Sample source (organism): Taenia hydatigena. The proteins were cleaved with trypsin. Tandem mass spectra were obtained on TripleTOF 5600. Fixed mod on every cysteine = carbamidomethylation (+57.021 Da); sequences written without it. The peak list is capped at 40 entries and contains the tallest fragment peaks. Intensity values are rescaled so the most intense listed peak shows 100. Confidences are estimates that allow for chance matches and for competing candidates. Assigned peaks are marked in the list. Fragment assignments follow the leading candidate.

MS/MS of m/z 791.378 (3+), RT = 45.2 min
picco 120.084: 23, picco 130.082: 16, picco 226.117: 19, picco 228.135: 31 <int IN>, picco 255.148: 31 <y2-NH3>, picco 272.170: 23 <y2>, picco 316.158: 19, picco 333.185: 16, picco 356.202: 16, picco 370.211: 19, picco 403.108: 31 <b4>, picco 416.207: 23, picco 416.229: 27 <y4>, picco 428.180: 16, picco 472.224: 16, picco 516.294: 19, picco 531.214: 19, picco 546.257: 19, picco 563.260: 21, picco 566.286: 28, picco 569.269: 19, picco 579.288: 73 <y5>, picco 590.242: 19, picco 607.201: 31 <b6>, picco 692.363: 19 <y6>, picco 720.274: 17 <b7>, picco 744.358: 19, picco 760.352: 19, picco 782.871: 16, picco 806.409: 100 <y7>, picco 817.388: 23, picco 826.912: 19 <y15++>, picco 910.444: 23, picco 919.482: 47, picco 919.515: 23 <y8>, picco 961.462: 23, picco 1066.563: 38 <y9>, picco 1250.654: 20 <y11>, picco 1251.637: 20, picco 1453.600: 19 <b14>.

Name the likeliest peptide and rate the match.
- DGDDGFLPTFGPSFINLYGSPR 0.99

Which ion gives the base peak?
m/z 806.409: y7, the last 7 residues (NLYGSPR), charge 1+.

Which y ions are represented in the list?
y2, y4, y5, y6, y7, y8, y9, y11 and y15.

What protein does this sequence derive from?
Myoferlin (TcWFU_005265, A0ABR4QQN2, Taenia crassiceps), residues 485 to 506 (other genes whose proteins hold it: 1).